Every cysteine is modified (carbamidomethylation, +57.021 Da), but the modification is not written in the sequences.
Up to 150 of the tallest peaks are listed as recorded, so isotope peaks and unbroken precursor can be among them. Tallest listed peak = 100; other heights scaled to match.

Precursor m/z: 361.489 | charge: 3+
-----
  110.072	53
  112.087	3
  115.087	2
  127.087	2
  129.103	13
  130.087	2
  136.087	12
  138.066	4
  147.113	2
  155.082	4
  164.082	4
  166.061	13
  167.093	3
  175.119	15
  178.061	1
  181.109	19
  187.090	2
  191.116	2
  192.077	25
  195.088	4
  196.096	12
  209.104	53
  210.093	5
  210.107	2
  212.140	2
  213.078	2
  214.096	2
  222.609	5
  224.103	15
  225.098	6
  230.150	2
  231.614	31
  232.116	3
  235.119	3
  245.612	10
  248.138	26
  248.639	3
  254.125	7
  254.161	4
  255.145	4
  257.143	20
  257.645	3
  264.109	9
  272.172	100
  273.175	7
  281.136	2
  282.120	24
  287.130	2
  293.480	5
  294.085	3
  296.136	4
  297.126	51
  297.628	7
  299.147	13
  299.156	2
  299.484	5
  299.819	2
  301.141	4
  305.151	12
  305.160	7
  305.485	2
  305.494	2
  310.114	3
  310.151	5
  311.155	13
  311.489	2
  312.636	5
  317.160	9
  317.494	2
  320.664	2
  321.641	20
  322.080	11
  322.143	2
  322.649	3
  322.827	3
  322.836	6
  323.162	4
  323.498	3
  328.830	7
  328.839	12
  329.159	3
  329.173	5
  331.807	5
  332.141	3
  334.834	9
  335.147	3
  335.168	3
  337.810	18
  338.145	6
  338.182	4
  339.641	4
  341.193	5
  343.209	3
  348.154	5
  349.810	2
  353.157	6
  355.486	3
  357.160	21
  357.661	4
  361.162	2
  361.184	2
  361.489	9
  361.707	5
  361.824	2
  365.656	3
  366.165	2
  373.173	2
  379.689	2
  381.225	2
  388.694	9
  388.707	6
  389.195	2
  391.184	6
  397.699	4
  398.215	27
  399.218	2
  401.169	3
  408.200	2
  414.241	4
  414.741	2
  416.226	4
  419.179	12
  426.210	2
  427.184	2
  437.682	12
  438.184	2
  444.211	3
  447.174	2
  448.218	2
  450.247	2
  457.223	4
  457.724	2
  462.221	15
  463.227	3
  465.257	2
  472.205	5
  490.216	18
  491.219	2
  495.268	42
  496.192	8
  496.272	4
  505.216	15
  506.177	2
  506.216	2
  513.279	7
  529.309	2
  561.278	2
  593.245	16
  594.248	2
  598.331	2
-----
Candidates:
1. AHSGHPGS(+79.97)PR: 0.99
Modified residues: phosphorylation on S8 | Calculated monoisotopic mass: 1081.4455 Da | Intensity explained: 59% | Backbone bonds with an ion: 9 of 9 | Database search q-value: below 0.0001 | Protein's organism: Homo sapiens | Measured neutral mass: 1081.445 Da | Order not shown by the fragments: none
Assigned peaks: 272.172 y2; 110.072 imm H; 209.104 b2; 297.126 y5(2+); 495.268 y5-H3PO4; 398.215 y4-H3PO4; 248.138 y5-H3PO4(2+); 282.120 int(HSG); 357.160 b8-H3PO4(2+); 181.109 a2; 490.216 b5; 337.810 y9(3+); 593.245 y5; 462.221 a5; 175.119 y1; 419.179 int(HSGH); 437.682 y8(2+); 322.080 int(PGS(+79.97)); 245.612 b5(2+); 361.489 p(3+); 388.694 y8-H3PO4(2+); 264.109 int(HSG-H2O); 496.192 y4; 297.628 y5(2+)+i; 328.830 p-H3PO4(3+); 273.175 y2+i; 338.145 y9(3+)+i; 225.098 int(HS); 353.157 b4; 341.193 y3-H3PO4; 472.205 b5-H2O; 357.661 b8-H3PO4(2+)+i; 155.082 int(PG); 496.272 y5-H3PO4+i; 255.145 y2-NH3; 457.223 y9-H3PO4(2+); 296.136 b3; 195.088 int(GH); 254.161 y2-H2O; 335.147 b4-H2O; 248.639 y5-H3PO4(2+)+i; 355.486 p-H2O(3+); 235.119 int(HP); 167.093 int(GH-CO); 365.656 y6(2+); 463.227 a5+i; 112.087 imm R-NH3; 322.649 b7(2+); 438.184 y8(2+)+i; 210.107 b2+i; 361.824 p(3+)+i; 389.195 y8-H3PO4(2+)+i; 491.219 b5+i; 399.218 y4-H3PO4+i; 127.087 int(PG-CO); 594.248 y5+i; 457.724 y9-H3PO4(2+)+i

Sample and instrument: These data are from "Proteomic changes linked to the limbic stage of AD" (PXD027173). Sample source (organism): Homo sapiens. Conditions of this sample: material: brain tissue, entorhinal cortex; clinical group: Alzheimer's disease (Braak stage III-IV); extract: Fe(III)-IMAC phosphopeptide enrichment. Digestion enzyme: trypsin. The fragmentation method was HCD, and the measurements were made on Q Exactive HF.